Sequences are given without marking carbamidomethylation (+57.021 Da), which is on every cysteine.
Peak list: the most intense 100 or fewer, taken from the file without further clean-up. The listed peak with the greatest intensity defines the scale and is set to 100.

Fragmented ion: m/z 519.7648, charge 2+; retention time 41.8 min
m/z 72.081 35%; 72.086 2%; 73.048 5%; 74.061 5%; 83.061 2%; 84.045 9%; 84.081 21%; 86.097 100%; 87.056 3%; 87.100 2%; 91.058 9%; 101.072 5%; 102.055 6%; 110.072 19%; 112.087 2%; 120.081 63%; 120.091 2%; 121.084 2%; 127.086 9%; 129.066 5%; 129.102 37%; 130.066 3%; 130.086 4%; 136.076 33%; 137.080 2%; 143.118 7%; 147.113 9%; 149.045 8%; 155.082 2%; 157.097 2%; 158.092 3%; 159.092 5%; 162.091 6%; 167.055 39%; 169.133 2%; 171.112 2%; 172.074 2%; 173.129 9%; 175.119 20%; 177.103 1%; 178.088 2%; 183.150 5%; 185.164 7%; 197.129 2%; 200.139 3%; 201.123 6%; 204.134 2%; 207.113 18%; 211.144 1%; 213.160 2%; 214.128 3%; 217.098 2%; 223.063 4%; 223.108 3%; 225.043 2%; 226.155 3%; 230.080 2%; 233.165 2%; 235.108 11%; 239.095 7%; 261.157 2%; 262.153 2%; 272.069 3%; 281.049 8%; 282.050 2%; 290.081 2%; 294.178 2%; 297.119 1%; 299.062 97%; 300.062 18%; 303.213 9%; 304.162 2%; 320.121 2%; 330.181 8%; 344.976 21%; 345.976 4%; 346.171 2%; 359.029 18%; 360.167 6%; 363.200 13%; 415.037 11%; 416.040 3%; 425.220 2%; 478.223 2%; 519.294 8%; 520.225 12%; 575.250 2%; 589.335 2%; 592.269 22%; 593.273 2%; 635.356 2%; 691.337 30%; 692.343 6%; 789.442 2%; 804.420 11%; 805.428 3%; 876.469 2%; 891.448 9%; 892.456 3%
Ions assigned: y1 +R at 175.12; y2 +S at 262.15; y3 +T at 363.20; y4 +D at 478.22; y5 +N at 592.27; y6 +V at 691.34; y6 2+ at 346.17; y7 +I at 804.42; y8 +S at 891.45; b2 +FS at 235.11; y1-NH3 at 158.09; y5-NH3 at 575.25; b2-H2O at 217.10; b3-H2O at 330.18; a2 at 207.11; SI-CO internal at 173.13; IV-CO internal at 185.16; SI internal at 201.12; IV internal at 213.16; V immonium at 72.08; T immonium at 74.06; L/I immonium at 86.10; N immonium at 87.06; R-NH3 immonium at 112.09; F immonium at 120.08; L/I immonium isotope at 87.10; F immonium isotope at 121.08; y5 isotope at 593.27; y6 isotope at 692.34; y7 isotope at 805.43; y8 isotope at 892.46
First choice: FSIVNDTSR [99%]
Mods: none | Intensity explained: 43% | Source protein: EF-hand domain-containing protein (DPMN_172829, A0A9D4E0H7) | Residues: 79-87 | Neutral mass: 1037.515 Da

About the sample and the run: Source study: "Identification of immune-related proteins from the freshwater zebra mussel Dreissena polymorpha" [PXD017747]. The analysed material came from Dreissena polymorpha. Proteins were proteolysed with trypsin. The instrument was Q Exactive HF.